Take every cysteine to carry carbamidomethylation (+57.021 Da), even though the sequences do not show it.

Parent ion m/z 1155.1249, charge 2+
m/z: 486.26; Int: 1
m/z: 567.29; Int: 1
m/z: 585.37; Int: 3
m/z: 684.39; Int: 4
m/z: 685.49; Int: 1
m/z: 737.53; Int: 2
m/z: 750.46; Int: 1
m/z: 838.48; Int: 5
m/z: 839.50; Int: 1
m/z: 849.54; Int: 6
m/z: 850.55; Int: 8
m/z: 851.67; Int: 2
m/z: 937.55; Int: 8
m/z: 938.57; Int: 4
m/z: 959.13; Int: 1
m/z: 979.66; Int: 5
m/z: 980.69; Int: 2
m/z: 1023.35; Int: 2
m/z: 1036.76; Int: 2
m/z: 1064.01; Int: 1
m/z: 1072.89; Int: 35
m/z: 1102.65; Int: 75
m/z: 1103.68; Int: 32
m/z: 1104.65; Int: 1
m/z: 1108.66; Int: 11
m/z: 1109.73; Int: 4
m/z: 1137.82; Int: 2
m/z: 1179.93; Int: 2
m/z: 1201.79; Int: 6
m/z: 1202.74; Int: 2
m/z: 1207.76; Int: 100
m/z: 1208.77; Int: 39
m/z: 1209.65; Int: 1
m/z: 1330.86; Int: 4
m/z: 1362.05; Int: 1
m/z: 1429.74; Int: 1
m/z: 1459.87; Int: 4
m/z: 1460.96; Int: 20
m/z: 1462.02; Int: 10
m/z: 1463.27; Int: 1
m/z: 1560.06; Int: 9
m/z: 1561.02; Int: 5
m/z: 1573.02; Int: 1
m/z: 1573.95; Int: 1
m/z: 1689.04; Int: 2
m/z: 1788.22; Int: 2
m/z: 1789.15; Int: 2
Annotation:
* 750.46 = y6
* 849.54 = y7
* 1102.65 = y10
* 1201.79 = y11
* 1330.86 = y12
* 1459.87 = y13
* 737.53 = b7
* 850.55 = b8
* 979.66 = b9
* 1108.66 = b10
* 1207.76 = b11
* 1460.96 = b14
* 1560.06 = b15
* 1689.04 = b16
* 1788.22 = b17
* 1072.89 = b20²⁺
* 851.67 = b8+i
* 980.69 = b9+i
* 1103.68 = y10+i
* 1109.73 = b10+i
* 1202.74 = y11+i
* 1208.77 = b11+i
* 1462.02 = b14+i
* 1561.02 = b15+i
* 1789.15 = b17+i
Likeliest peptide: (+26.02)-AGIERALLEEVPGVVEVEQVF
Conf.: 75%
Close rivals: something else, 25%
Measured neutral mass: 2308.235 Da

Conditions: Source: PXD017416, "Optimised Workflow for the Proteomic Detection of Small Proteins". Organism: Bacillus subtilis subsp. subtilis str. 168. The sample: strain: 168 trp+; material: cells (intracellular proteins); extract: Lys-C digest; method: LTQ Orbitrap Elite, CID. The fragmentation method was CID. MS2 resolution: low (0.5 m/z tolerance).